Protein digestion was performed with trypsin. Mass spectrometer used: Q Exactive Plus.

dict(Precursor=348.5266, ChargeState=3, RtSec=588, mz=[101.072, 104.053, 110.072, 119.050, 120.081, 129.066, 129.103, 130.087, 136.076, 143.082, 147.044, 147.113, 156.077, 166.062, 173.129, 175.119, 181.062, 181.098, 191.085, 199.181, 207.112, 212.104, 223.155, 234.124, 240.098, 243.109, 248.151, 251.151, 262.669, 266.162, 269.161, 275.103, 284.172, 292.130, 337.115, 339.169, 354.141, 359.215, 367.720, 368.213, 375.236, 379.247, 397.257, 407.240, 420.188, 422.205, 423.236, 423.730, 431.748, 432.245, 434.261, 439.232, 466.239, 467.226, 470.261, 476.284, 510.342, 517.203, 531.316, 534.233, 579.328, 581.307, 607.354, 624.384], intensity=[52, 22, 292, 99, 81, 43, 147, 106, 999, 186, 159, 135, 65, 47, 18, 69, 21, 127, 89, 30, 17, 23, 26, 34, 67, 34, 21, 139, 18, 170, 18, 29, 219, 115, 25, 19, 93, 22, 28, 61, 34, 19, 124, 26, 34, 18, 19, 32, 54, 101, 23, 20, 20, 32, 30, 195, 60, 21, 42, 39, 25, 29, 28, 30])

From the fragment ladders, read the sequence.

For the precursor at m/z 348.5266 in charge state 3+, the neutral mass is 1042.558 Da.

From the C-terminus, the y series, with water plus one proton (19.018) as its origin:
y1 147.113: +128.095 = K
y2 284.172: +137.059 = H
y3 397.257: +113.085 = L/I
y4 510.342: +113.085 = L/I
y5 624.384: +114.042 = N
Spacing between the final y ion and MH+: 419.18 = a gap of unknown composition

b series, reading in from the N-terminus, initial value a proton (1.007):
b2 292.130: +291.123 = possibly Q + Y
b3 420.188: +128.058 = Q
b4 534.233: +114.045 = N

Sequence with mass gaps: {291.123}QNLLHK. Any L could be I.

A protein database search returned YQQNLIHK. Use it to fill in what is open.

YQ accounts for the 291.123 gap (calc. 291.122).
Total: 1042.556 Da calculated, 1042.558 Da from the precursor.

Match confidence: 0.99
Explained peaks: 147.11: y1+, 284.17: y2+, 397.26: y3+, 510.34: y4+, 624.38: y5+, 292.13: b2+, 420.19: b3+, 534.23: b4+, 129.10: y1-H2O+, 130.09: y1-NH3+, 266.16: y2-H2O+, 379.25: y3-H2O+, 607.35: y5-NH3+, 368.21: y6-NH3++, 432.25: y7-NH3++, 275.10: b2-NH3+, 517.20: b4-NH3+, 223.16: internal-IH-CO, 243.11: internal-QN, 251.15: internal-IH, 101.07: immonium Q, 110.07: immonium H, 136.08: immonium Y